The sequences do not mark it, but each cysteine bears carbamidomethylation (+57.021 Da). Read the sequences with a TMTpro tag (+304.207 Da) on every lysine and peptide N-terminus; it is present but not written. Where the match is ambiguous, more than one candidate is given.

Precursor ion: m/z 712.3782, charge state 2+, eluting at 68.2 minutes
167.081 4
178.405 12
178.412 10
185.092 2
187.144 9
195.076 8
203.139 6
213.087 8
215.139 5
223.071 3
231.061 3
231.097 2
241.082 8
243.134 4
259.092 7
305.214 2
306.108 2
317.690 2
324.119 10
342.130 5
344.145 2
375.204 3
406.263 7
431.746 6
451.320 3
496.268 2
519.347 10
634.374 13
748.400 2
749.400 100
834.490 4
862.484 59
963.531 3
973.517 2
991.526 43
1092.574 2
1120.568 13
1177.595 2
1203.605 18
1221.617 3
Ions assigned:
187.14	internal TL-CO
203.14	y2
213.09	internal ET-H2O
215.14	internal TL
231.06	internal DD
231.10	internal ET
241.08	internal EE-H2O
243.13	internal LE
259.09	internal EE
305.21	tag ion
344.15	internal IDD
406.26	b1
519.35	b2
634.37	b3
749.40	b4
834.49	a5
862.48	b5
963.53	a6
973.52	b6-H2O
991.53	b6
1092.57	a7
1120.57	b7
1203.61	b8-H2O
1221.62	b8
Possible identities: {"TIDDLEETLA": "99%"}
Monoisotopic mass: 1422.7414 Da; Precursor mass error: +0.3 ppm; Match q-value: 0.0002; Observed mass: 1422.742 Da; Order not fixed by the main ion series: L9-A10

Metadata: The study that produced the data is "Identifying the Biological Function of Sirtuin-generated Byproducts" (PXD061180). Taxon: Homo sapiens. The protein sample was treated with trypsin for digestion. Setup: Orbitrap Fusion Lumos, HCD.